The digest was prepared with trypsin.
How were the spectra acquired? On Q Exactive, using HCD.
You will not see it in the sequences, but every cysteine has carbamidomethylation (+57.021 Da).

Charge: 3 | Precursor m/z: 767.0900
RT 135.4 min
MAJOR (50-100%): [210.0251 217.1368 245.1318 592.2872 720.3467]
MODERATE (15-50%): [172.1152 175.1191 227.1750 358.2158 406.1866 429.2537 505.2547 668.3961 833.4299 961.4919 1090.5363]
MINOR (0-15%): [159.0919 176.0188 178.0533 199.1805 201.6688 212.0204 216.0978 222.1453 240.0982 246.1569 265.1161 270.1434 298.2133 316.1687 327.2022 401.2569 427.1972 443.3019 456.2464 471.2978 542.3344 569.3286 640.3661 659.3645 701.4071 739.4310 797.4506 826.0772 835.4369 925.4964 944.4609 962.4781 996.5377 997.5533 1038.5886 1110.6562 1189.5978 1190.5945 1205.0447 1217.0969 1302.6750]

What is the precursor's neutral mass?
Mass (neutral) 2298.248 Da, computed as (m/z − 1.00728) × 3.

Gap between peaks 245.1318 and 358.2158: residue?
A gap of 113.0840 fits leucine or isoleucine (L/I), residue mass 113.0841.

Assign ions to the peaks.
y1: 175.12
y2: 246.16
y3: 406.19
y4: 505.25
y5: 592.29
y6: 720.35
y7: 833.43
y8: 961.49
y9: 1090.54
y10: 1189.60
y11: 1302.68
b2: 245.13
b3: 358.22
b4: 471.30
b5: 542.33
b10: 1110.66
y8-NH3: 944.46
a2: 217.14
a4: 443.30
internal IL-CO: 199.18
internal QS: 216.10
internal IL: 227.18
internal APT: 270.14
internal LLA: 298.21
internal PTK: 327.20
internal PTKE: 456.25
internal PTKEL: 569.33
internal PTKELV: 668.40
y10 M+1: 1190.59

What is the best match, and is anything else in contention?
MILLAPTKELVEQLQSVCAR
Reliability: firm
Next best: none in contention

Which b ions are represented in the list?
b2, b3, b4, b5 and b10.

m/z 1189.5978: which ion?
At m/z 1189.5978 the ion is y10, which denotes the last 10 residues (VEQLQSVCAR), charge 1+.

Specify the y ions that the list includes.
y1, y2, y3, y4, y5, y6, y7, y8, y9, y10 and y11.